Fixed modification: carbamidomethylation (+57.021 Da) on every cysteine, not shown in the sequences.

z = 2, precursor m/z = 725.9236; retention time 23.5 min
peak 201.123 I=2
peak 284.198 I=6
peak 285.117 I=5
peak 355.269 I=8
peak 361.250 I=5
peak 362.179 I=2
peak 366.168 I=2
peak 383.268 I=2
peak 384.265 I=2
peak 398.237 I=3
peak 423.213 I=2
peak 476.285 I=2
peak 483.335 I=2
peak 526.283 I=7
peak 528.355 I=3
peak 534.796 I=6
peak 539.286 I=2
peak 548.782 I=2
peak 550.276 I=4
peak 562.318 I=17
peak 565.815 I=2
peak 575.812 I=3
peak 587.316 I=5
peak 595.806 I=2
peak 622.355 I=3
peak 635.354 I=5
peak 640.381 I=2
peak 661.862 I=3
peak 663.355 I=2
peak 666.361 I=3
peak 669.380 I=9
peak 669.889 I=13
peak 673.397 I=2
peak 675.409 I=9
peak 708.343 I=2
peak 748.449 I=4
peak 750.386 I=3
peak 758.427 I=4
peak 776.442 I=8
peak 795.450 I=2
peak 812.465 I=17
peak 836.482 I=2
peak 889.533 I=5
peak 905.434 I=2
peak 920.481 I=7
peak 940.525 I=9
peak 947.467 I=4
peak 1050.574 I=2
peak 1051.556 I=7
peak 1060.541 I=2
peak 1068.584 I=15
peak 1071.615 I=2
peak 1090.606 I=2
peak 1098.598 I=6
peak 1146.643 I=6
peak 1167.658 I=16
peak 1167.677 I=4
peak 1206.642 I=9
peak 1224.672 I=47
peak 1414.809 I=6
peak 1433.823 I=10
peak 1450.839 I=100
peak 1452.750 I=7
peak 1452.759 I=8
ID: LLGVQQHLSNTLK, probability 99%
Chemical formula: C64H111N19O19
Precursor error: +1.6 ppm
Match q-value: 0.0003
Termini: one end was not made by the enzyme
Residues whose order the peaks leave open: S9-N10, T11-K13
Annotated peaks:
p	1450.839
y11	1224.672
y5	562.318
y7	812.465
y10	1167.658
y9	1068.584
y6	675.409
y12++	669.380
y8	940.525
b7	776.442
a4	355.269
y9-NH3	1051.556
y9-NH3++	526.283
y9++	534.796
b3	284.198
b8	889.533
b11-H2O++	587.316
y3	361.250
b7-H2O	758.427
a7	748.449
b6-NH3	622.355
y10-NH3++	575.812
b4	383.268
y7-NH3	795.450
y9-H2O	1050.574
int(LS)	201.123
b10	1090.606

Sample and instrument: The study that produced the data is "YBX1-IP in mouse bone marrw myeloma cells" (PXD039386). Taxon: Mus musculus. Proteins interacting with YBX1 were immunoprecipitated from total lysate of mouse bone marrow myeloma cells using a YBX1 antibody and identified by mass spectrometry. Conditions of this sample: material: bone marrow myeloma cells; treatment: immunoprecipitation with anti-YBX1 antibody; extract: YBX1 immunoprecipitate, in-gel trypsin digest. The digestion used trypsin. Data were collected with CID fragmentation on Q Exactive HF.